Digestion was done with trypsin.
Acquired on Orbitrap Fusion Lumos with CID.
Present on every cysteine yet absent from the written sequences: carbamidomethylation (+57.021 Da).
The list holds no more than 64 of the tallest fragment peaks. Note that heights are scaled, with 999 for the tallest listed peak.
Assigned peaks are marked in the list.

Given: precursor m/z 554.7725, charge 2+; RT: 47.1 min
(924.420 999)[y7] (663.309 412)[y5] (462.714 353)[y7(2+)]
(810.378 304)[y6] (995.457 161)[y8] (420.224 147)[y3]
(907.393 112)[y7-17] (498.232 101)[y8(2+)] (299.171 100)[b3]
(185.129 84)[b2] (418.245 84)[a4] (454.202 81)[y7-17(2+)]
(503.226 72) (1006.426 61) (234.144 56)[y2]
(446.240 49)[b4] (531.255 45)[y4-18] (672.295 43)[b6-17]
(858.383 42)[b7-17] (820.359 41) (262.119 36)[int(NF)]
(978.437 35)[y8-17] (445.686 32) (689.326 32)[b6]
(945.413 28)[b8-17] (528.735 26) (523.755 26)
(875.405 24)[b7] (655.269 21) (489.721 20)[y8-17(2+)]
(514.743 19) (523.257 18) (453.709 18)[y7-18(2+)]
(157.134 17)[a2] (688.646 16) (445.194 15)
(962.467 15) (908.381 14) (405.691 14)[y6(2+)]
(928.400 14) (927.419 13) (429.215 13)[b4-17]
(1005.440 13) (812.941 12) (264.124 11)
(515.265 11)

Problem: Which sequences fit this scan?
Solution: LANFNEWSK [0.99]

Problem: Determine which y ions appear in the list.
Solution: y2, y3, y5, y6, y7 and y8.

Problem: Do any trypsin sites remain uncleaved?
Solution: Zero.

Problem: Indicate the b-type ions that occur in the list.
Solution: b2, b3, b4, b6 and b7.

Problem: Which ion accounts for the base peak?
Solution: The annotation at m/z 924.420 is y7, which stands for the last 7 residues (NFNEWSK), charge 1+.